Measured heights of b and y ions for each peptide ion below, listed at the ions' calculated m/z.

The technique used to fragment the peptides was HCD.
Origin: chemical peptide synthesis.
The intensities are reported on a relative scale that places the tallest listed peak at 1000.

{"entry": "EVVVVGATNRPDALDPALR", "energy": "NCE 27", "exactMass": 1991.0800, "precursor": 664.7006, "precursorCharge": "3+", "mz_array": [175.119, 229.118, 328.187, 427.255, 456.293, 526.324, 619.330, 669.860, 705.378, 733.889, 755.441, 783.423, 832.958, 882.492, 967.521, 1308.691], "intensity_array": [20, 210, 230, 140, 390, 30, 30, 80, 110, 1000, 30, 720, 380, 280, 20, 20], "label": ["y_1", "b_2", "b_3", "b_4", "y_4", "b_5", "b_12^2+", "y_12^2+", "y_13^2+", "y_14^2+", "y_7", "y_15^2+", "y_16^2+", "y_17^2+", "y_9", "b_13"]}

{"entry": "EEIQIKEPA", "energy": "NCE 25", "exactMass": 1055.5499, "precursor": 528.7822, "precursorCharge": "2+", "mz_array": [187.108, 259.092, 316.150, 343.198, 372.177, 399.740, 444.245, 464.261, 484.258, 500.235, 557.329, 613.319, 685.388, 741.414, 798.472, 870.457], "intensity_array": [1000, 430, 80, 90, 110, 330, 650, 10, 30, 110, 460, 80, 330, 20, 180, 260], "label": ["y_2", "b_2", "y_3", "y_6^2+", "b_3", "y_7^2+", "y_4", "y_8^2+", "b_8^2+", "b_4", "y_5", "b_5", "y_6", "b_6", "y_7", "b_7"]}

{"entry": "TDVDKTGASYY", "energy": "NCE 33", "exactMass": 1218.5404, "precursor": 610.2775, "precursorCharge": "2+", "mz_array": [182.081, 217.082, 316.150, 345.145, 431.177, 432.177, 559.272, 660.320, 661.283, 717.341, 788.378, 789.378, 875.411, 904.405, 1003.473, 1038.474, 1118.500], "intensity_array": [1000, 680, 70, 340, 110, 50, 70, 90, 80, 70, 120, 140, 280, 300, 240, 110, 70], "label": ["y_1", "b_2", "b_3", "y_2", "b_4", "y_3", "b_5", "b_6", "y_6", "b_7", "b_8", "y_7", "b_9", "y_8", "y_9", "b_10", "y_10"]}

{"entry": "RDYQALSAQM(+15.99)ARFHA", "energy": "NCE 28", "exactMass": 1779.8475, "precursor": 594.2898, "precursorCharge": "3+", "mz_array": [227.114, 317.651, 374.193, 417.709, 438.711, 474.229, 517.745, 601.320, 634.294, 704.344, 747.378, 748.356, 777.878, 834.410, 876.414, 905.448], "intensity_array": [400, 400, 400, 400, 200, 400, 400, 600, 1000, 400, 400, 400, 800, 400, 200, 200], "label": ["y_2", "b_5^2+", "b_6^2+", "b_7^2+", "y_7^2+", "y_8^2+", "y_9^2+", "y_5", "b_5", "b_12^2+", "b_6", "y_6", "b_13^2+", "b_7", "y_7", "b_8"]}

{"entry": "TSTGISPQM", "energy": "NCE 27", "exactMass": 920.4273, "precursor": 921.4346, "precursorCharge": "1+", "mz_array": [278.117, 347.156, 375.170, 460.240, 462.202, 547.272, 632.307, 733.355, 772.384], "intensity_array": [100, 40, 1000, 40, 450, 70, 10, 60, 30], "label": ["y_2", "b_4", "y_3", "b_5", "y_4", "b_6", "y_6", "y_7", "b_8"]}

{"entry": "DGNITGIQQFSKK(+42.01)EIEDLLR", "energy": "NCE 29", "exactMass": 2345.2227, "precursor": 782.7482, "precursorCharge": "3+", "mz_array": [173.056, 175.119, 287.099, 400.183, 401.287, 501.230, 516.314, 593.346, 636.862, 645.357, 710.396, 758.441, 774.425, 838.454, 887.483, 894.996, 923.507, 974.031, 1030.573, 1057.589, 1185.684, 1272.716, 1419.784], "intensity_array": [70, 50, 440, 50, 70, 60, 60, 40, 20, 120, 50, 110, 70, 140, 90, 70, 560, 1000, 110, 90, 50, 80, 50], "label": ["b_2", "y_1", "b_3", "b_4", "y_3", "b_5", "y_4", "y_9^2+", "y_10^2+", "y_5", "y_11^2+", "y_6", "y_12^2+", "y_13^2+", "y_7", "y_14^2+", "y_15^2+", "y_16^2+", "y_17^2+", "y_8", "y_9", "y_10", "y_11"]}

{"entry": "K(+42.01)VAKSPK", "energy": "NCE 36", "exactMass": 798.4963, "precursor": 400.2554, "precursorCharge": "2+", "mz_array": [147.113, 230.150, 244.166, 270.181, 327.203, 331.198, 341.218, 459.293, 530.330, 556.345, 629.398], "intensity_array": [630, 100, 1000, 240, 120, 560, 130, 30, 350, 120, 200], "label": ["y_1", "y_4^2+", "y_2", "b_2", "b_6^2+", "y_3", "b_3", "y_4", "y_5", "b_5", "y_6"]}

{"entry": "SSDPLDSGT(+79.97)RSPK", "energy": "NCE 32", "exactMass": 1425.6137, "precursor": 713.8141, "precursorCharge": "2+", "mz_array": [147.113, 175.071, 244.166, 290.098, 331.198, 387.151, 406.687, 487.299, 569.269, 615.262, 626.782, 812.366, 927.393, 1137.530, 1183.463], "intensity_array": [50, 30, 290, 90, 200, 110, 40, 70, 1000, 90, 110, 170, 90, 80, 50], "label": ["y_1", "b_2", "y_2", "b_3", "y_3", "b_4", "y_7^2+", "y_4", "y_10^2+", "b_6", "y_11^2+", "y_7", "y_8", "y_10", "b_11"]}

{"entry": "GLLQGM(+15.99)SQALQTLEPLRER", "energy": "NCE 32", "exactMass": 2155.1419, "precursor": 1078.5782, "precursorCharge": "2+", "mz_array": [171.113, 175.119, 284.197, 304.162, 663.380, 670.399, 727.410, 770.926, 799.442, 1013.574, 1015.524, 1141.632, 1325.754], "intensity_array": [125, 875, 188, 188, 188, 1000, 500, 312, 188, 188, 125, 125, 188], "label": ["b_2", "y_1", "b_3", "y_2", "y_11^2+", "y_5", "y_12^2+", "y_13^2+", "y_6", "y_8", "b_10", "y_9", "y_11"]}

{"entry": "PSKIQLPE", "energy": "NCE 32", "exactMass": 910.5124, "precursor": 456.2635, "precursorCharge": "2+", "mz_array": [148.060, 185.092, 245.113, 313.187, 334.211, 358.197, 382.737, 426.271, 554.330, 667.414, 814.467], "intensity_array": [50, 20, 1000, 110, 10, 40, 20, 70, 130, 150, 40], "label": ["y_1", "b_2", "y_2", "b_3", "b_6^2+", "y_3", "b_7^2+", "b_4", "b_5", "b_6", "y_7"]}

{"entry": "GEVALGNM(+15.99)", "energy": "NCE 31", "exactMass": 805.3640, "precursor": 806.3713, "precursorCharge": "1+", "mz_array": [166.053, 187.071, 280.096, 286.140, 337.118, 357.177, 450.202, 470.261, 521.239], "intensity_array": [510, 190, 630, 1000, 640, 850, 660, 180, 180], "label": ["y_1", "b_2", "y_2", "b_3", "y_3", "b_4", "y_4", "b_5", "y_5"]}